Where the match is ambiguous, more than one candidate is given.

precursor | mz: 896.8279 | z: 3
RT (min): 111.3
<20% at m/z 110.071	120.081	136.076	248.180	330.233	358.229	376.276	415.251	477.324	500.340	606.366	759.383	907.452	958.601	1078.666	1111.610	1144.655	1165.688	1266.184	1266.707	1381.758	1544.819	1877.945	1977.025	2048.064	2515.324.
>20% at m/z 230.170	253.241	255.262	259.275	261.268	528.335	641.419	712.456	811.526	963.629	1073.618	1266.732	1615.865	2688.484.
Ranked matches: {"(tmt)-QGLLAVFDAYDTSDK(tmt)ETK(tmt)": "almost certain, 99%"}
Precursor error: -0.3 ppm | Cleavages seen: 16 of 17 | From protein: Laminin subunit alpha-1 (Lama1, P19137) | Species: Mus musculus
Fragment annotation: 120.081 immonium F, 136.076 immonium Y, 230.170 whole tag, 330.233 a1, 358.229 b1, 376.276 y1, 415.251 b2, 477.324 y2, 500.340 a3, 528.335 b3, 606.366 y3, 641.419 b4, 712.456 b5, 811.526 b6, 958.601 b7, 963.629 y4, 1073.618 b8, 1144.655 b9, 1165.688 y6, 1266.732 y7, 1381.758 y8, 1544.819 y9, 1615.865 y10, 1877.945 y12, 1977.025 y13, 2048.064 y14, 2688.484 p

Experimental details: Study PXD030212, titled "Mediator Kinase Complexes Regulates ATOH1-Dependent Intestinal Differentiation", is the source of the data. Sample source (organism): Mus musculus. The study asks how the Mediator kinases CDK8 and CDK19 control intestinal secretory cell differentiation. Mouse small intestinal organoids lacking both kinases were compared with wild-type organoids by phospho-proteomics, and Mediator and SWI/SNF interactors were identified by immunoprecipitation (MED1, MED12, ARID1A, IgG controls). The one deposited run is a TMT-multiplexed mix of conditions. Experimental condition: material: small intestinal organoids. The digest was prepared with trypsin. Data were collected on Orbitrap Exploris 480.